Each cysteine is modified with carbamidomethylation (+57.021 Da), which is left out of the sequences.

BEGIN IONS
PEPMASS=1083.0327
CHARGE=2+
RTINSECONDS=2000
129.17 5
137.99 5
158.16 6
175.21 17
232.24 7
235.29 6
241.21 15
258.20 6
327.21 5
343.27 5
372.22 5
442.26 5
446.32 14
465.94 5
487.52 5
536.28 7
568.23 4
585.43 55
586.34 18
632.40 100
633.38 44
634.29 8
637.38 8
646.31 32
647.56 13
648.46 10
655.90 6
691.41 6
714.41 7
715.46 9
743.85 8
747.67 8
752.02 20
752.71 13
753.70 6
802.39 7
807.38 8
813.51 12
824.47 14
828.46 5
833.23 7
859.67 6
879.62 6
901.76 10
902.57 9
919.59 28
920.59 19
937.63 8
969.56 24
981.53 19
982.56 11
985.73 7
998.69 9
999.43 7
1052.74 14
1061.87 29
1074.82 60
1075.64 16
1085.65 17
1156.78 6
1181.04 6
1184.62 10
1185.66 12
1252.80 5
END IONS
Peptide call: TRLVDENGAEVPHDGETIGR
Posterior probability: 99%
Close rivals: -
Modified residues: none; Calculated mass: 2164.0509 Da; Precursor mass error: -0.0 ppm; Share of listed intensity explained: 41%; Source protein: Acyl-CoA synthase (MSMEG_5114, A0R2H4); Location: 303-322
Matched peaks: y6 = 632.40 | b5 = 585.43 | y6 isotope = 633.38 | y9 = 981.53 | b5 isotope = 586.34 | y1 = 175.21 | b10 = 1085.65 | b2-NH3 = 241.21 | y4 = 446.32 | y9 isotope = 982.56 | b11 = 1184.62 | b6 = 714.41 | y2 = 232.24 | y1-NH3 = 158.16 | b2 = 258.20 | b7 = 828.46 | a3 = 343.27 | y3-H2O = 327.21 | b5-NH3 = 568.23

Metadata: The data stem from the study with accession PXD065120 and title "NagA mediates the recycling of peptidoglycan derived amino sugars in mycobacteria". The sample was obtained from Mycolicibacterium smegmatis. Proteolysis was carried out with trypsin. Spectrometer: Orbitrap Fusion. Fragment tolerance: 0.5 m/z.